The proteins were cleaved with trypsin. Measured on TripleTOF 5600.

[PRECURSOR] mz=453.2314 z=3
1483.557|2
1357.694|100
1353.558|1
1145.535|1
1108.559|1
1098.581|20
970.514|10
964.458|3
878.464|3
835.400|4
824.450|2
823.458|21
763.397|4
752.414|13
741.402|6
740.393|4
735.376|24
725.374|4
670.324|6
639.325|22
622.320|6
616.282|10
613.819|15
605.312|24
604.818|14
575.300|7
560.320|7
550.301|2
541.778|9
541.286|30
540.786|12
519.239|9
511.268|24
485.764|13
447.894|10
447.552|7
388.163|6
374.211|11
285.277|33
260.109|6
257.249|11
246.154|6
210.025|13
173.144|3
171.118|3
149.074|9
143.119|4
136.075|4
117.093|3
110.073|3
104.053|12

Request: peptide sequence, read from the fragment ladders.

The neutral mass is 1356.672 Da for the 3+ precursor at m/z 453.2314.

y ladder from the C-terminus, baseline water + proton = 19.018:
y2 246.154: +227.136 = possibly A + R, or L/I + N, or Q + V (order not shown)
y3 374.211: +128.057 = Q
y4 511.268: +137.057 = H
y5 639.325: +128.057 = Q
y6 752.414: +113.089 = L/I
y7 823.458: +71.044 = A
y8 970.514: +147.056 = F
y9 1098.581: +128.067 = Q
Delta (MH+ - last y): 259.10 = possibly C(+57.02) + V, or M + Q (order not shown)

Series: b; read from: N-terminus; start: a proton (1.007):
b2 260.109: +259.102 = possibly C(+57.02) + V, or M + Q (order not shown)
b3 388.163: +128.054 = Q

What the steps support is (259.102 Da)QFALQHQ(227.136 Da); they leave the rest open. Any L could be I.

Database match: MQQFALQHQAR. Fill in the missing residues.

Gap 259.102 -> MQ (259.099)
Gap 227.136 -> AR (227.138)
Total: 1356.672 Da calculated, 1356.672 Da from the precursor.

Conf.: very strong
Ions assigned: y9-NH3 2+ 541.286; y10-NH3 2+ 605.312; y4 511.268; y6-NH3 735.376; y5 639.325; y7 823.458; y9 1098.581; y10 2+ 613.819; y8 2+ 485.764; y6 752.414; immonium M 104.053; y3 374.211; y8 970.514; prec-NH3 3+ 447.552; y2 246.154; b2 260.109; b3 388.163; immonium H 110.073